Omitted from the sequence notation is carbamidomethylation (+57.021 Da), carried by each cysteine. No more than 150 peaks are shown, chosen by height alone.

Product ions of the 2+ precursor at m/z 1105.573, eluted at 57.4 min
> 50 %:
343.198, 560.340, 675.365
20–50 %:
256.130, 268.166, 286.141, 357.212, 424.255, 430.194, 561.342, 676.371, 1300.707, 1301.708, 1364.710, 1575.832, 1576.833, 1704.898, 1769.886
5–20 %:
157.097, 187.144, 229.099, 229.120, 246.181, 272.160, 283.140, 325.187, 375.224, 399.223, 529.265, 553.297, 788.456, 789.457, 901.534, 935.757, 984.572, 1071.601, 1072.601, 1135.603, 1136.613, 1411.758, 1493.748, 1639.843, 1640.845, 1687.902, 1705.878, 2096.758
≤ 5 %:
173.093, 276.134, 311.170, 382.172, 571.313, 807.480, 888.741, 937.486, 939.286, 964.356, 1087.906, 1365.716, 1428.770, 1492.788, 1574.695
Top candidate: ATIGVEFQTQSM[Oxidation]LIDGKEVK, very strong, 99%
Chemical formula: C96H160N24O33S | Monoisotopic mass: 2209.1300 Da | Bond coverage: 12 of 19 | Precursor neutral mass: 2209.131 Da
Marked peaks:
* 157.097 = int GV
* 173.093 = b2
* 229.120 = int VE
* 246.181 = y2
* 268.166 = b3-18
* 272.160 = int TIG
* 276.134 = int FQ
* 286.141 = int GVE
* 325.187 = b4-18
* 343.198 = b4
* 357.212 = y3-18
* 375.224 = y3
* 399.223 = int IGVE
* 424.255 = b5-18
* 430.194 = int DGKE
* 553.297 = b6-18
* 560.340 = y5
* 561.342 = y5 isotope
* 571.313 = b6
* 675.365 = y6
* 676.371 = y6 isotope
* 788.456 = y7
* 789.457 = y7 isotope
* 901.534 = y8
* 984.572 = y9-64
* 1071.601 = y10-64
* 1072.601 = y10-64 isotope
* 1135.603 = y10
* 1136.613 = y10 isotope
* 1300.707 = y12-64
* 1301.708 = y12-64 isotope
* 1364.710 = y12
* 1365.716 = y12 isotope
* 1428.770 = y13-64
* 1492.788 = y13
* 1575.832 = y14-64
* 1576.833 = y14-64 isotope
* 1639.843 = y14
* 1640.845 = y14 isotope

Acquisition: Material from Arabidopsis thaliana was analysed. Sample conditions: strain: Col-0; material: roots; treatment: naphthyl acetic acid; dose: 5 µM; time: 3 days after treatment (17 days growth); medium: 0.3x Murashige and Skoog, 1% sucrose, liquid; extract: anti-GFP co-immunoprecipitation of crosslinked microsomes. Proteins were cut into peptides with trypsin. Instrument | Q Exactive.